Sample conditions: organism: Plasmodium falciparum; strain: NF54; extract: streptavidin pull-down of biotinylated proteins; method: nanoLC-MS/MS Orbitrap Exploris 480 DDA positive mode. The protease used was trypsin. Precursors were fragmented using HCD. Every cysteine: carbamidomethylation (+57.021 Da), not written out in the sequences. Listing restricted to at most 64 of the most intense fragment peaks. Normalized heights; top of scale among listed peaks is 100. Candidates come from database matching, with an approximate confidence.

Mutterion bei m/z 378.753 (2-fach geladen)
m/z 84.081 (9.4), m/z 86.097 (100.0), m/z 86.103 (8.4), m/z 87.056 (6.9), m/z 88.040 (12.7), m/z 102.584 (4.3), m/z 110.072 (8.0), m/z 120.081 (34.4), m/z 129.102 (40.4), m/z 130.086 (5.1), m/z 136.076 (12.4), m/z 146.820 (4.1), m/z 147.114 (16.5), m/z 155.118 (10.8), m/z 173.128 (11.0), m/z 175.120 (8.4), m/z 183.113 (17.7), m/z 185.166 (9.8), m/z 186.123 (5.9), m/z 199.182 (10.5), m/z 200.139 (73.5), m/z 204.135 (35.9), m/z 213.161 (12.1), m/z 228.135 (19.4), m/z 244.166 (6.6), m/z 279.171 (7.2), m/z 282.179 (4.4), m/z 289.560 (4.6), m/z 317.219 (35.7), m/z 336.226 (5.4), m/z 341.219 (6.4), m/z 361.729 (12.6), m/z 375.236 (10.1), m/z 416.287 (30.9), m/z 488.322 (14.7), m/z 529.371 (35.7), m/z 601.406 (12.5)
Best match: NLIVLGK - firm, 98%
Molecular formula: C35H65N9O9
Calculated mass: 755.4905 Da
Bond coverage: 5 of 6
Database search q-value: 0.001
Precursor neutral mass: 755.491 Da
Stretches of unproven order: N1-L2
Assigned peaks: immonium L/I (86.10) | a2 (200.14) | y1-H2O (129.10) | y2 (204.14) | y5 (529.37) | y3 (317.22) | y4 (416.29) | b2 (228.14) | y1 (147.11) | int. IV (213.16) | int. IV-CO (185.17) | immonium K-NH3 (84.08) | a1 (87.06) | b3 (341.22) | y2-H2O (186.12) | y1-NH3 (130.09)